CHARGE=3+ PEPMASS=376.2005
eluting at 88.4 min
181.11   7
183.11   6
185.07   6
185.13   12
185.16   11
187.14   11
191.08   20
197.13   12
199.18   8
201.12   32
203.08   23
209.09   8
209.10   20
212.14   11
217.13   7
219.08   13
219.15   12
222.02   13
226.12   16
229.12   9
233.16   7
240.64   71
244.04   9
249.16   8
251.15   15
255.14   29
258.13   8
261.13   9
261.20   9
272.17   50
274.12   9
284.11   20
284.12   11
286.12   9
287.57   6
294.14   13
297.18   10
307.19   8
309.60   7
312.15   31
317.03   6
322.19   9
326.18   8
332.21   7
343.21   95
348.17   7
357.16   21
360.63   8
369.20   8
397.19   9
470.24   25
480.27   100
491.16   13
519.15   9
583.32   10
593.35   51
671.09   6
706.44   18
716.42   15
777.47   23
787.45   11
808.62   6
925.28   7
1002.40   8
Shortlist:
- M(ox)AMALLHAPR [0.55]
- MAM(ox)ALLHAPR [0.45]
These differ only in where the modification sits.
Peak annotations (top candidate): 272.17: y2; 343.21: y3; 480.27: y4; 240.64: y4 2+; 593.35: y5; 297.18: y5 2+; 706.44: y6; 777.47: y7; 219.08: b2; 255.14: y2-NH3; 326.18: y3-NH3; 286.12: b3-CH4SO; 357.16: b4-CH4SO; 470.24: b5-CH4SO; 583.32: b6-CH4SO; 191.08: a2; 181.11: int(HA-CO); 185.13: int(AL); 203.08: int(AM); 209.10: int(HA); 251.15: int(LH); 274.12: int(AMA); 322.19: int(LHA)

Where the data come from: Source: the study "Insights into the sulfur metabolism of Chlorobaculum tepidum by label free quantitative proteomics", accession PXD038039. Taxon: Chlorobaculum tepidum TLS. Experimental condition: material: whole cell lysate; time: 40 hours post incubation. Proteins were cut into peptides with trypsin. Frag. method: HCD.